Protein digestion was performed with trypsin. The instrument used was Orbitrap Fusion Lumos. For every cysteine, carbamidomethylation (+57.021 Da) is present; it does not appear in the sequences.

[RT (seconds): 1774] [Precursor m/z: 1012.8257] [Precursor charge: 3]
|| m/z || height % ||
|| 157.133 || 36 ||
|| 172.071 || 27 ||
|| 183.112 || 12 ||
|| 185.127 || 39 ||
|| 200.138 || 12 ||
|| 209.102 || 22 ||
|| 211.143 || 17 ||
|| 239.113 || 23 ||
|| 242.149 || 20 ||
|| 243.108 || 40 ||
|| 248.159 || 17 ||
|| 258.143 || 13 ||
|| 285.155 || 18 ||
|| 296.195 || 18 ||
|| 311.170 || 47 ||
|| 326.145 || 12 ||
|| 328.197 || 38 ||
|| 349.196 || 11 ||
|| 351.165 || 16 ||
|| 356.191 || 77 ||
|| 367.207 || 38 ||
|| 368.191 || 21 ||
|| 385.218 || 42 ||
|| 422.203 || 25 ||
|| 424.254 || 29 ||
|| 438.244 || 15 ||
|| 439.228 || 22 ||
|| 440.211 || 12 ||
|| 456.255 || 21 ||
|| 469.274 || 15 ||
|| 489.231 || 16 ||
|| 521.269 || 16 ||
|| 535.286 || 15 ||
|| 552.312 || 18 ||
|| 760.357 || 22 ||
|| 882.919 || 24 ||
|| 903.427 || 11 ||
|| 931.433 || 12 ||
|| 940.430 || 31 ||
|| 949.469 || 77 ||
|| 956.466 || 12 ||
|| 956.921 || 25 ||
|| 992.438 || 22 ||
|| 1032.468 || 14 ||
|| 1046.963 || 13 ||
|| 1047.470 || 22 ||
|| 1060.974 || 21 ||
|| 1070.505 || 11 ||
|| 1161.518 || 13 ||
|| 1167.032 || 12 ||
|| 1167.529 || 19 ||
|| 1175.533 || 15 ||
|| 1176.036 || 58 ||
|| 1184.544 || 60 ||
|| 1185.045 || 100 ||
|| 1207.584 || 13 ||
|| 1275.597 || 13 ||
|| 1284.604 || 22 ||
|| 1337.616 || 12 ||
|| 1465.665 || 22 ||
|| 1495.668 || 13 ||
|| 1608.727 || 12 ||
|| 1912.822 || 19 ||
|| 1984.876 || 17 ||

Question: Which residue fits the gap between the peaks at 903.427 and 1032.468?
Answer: The residue mass of glutamate (E) is 129.043, which matches the gap of 129.041.

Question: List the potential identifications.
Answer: IAGNITVPLYDDRPVNHEEGFNEAHTK
Assignment confidence: 99%

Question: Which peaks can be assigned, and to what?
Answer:
248.16,y2
385.22,y3
456.26,y4
903.43,y8
1032.47,y9
1161.52,y10
1608.73,y14
882.92,y15++
940.43,y16++
1184.54,y20++
1284.60,y22++
185.13,b2
242.15,b3
356.19,b4
469.27,b5
367.21,y3-H2O
368.19,y3-NH3
438.24,y4-H2O
439.23,y4-NH3
931.43,y16-H2O++
1175.53,y20-H2O++
1176.04,y20-NH3++
1275.60,y22-H2O++
552.31,b6-H2O
157.13,a2
328.20,a4
172.07,internal GN
209.10,internal AH
211.14,internal PL
239.11,internal HT
243.11,internal AGN
285.16,internal GNI
311.17,internal PVN
489.23,internal PLYD
760.36,internal PLYDDR
1185.05,y20++ isotope

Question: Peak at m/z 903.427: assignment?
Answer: m/z: 903.427 | Ion: y8 | Description: the last 8 residues (GFNEAHTK), charge 1+

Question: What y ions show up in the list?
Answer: y2, y3, y4, y8, y9, y10, y14, y15, y16, y20 and y22.